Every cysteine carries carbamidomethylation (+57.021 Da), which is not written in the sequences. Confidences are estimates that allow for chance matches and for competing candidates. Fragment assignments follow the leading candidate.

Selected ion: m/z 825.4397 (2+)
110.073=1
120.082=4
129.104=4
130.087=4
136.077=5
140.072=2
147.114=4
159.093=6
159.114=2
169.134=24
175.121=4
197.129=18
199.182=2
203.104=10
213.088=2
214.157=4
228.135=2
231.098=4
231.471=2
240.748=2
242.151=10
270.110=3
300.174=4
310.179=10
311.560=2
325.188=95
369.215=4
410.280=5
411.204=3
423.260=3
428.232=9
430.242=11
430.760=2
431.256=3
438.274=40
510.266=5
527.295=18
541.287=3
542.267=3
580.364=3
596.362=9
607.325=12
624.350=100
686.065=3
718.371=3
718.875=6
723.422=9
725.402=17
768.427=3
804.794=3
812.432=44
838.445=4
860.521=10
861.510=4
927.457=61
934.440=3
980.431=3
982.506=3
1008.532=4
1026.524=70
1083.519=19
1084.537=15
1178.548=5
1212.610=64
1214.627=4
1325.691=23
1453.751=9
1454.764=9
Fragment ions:
immonium W	159.093
a2	169.134
y1	175.121
b2	197.129
int. QL-CO	214.157
int. VQ	228.135
int. QL	242.151
int. LW	300.174
b3	325.188
a4	410.280
int. QLW	428.232
y4	430.242
b4	438.274
y5-NH3	510.266
y5	527.295
a5	596.362
b5-NH3	607.325
b5	624.350
y13-H2O^2	718.371
b6	723.422
y7	725.402
y8	812.432
b7	838.445
y9	927.457
b9	1026.524
y11	1212.610
y12	1325.691
y13	1453.751
y13+i	1454.764
Ranked matches:
* PVQLWVDSTPPPGTR, 0.99
Mods: none
Explained intensity: 80%
Species: Homo sapiens
Observed mass: 1648.865 Da
Residues whose order the peaks leave open: P1-V2, P12-T14

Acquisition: organism=Homo sapiens. Fragmentation mode: HCD.